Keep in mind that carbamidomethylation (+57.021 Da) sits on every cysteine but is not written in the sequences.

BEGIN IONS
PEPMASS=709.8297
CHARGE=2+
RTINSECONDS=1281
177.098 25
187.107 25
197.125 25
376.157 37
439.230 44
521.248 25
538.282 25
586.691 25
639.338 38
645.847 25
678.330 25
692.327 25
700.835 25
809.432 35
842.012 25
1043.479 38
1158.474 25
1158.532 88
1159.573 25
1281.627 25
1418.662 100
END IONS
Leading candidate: M(ox)IDSM(ox)GITVEYK
Confidence: 0.99
Molecular formula: C60H99N13O22S2; Calculated monoisotopic mass: 1417.6469 Da; Explained intensity: 66%; Bond coverage: 6 of 11; Neutral mass: 1417.645 Da; Order taken from the database: M1-I2, S4-M5, G6-I7, E10-K12
Fragment assignments: 197.125 = b2-CH4SO+, 376.157 = b3+, 439.230 = y3+, 521.248 = y4-NH3+, 538.282 = y4+, 639.338 = y5+, 700.835 = p-H2O++, 809.432 = y7+, 1043.479 = y9+, 1158.532 = y10+, 1418.662 = p+

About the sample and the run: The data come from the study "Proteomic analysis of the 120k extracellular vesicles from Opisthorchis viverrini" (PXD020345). Organism: Opisthorchis viverrini. Vesicles from adult fluke culture medium purified by ultracentrifugation and an iodixanol gradient; trypsin shaving, sonication cargo release, Triton/SDS membrane solubilisation; in-gel digestion (5 slices); Eksigent nanoLC C18, TripleTOF 6600, positive mode, information-dependent acquisition. Digestion: trypsin. Data acquired on TripleTOF 6600.